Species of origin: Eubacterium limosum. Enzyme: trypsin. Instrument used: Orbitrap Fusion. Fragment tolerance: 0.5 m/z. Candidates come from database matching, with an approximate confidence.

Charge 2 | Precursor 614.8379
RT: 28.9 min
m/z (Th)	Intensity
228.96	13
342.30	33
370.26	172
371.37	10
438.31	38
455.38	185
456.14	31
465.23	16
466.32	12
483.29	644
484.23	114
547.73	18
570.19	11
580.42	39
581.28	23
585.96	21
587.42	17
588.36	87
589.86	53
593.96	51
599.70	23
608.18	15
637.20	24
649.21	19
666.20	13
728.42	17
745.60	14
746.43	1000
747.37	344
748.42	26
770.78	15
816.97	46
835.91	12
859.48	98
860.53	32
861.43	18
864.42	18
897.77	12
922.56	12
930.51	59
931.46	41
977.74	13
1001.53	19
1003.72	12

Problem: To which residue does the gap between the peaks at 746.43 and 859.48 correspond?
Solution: Subtraction gives 113.05, which matches the residue mass of leucine or isoleucine (L/I) (113.08).

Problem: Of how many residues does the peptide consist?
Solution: Number of residues: 14.

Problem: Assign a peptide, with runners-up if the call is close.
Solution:
1. GGIAAIPGPFGSGK | 0.99

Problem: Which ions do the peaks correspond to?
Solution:
746.43 y8
859.48 y9
930.51 y10
370.26 b5
483.29 b6
580.42 b7
342.30 a5
455.38 a6
371.37 b5 13C
484.23 b6 13C
747.37 y8 13C
860.53 y9 13C
931.46 y10 13C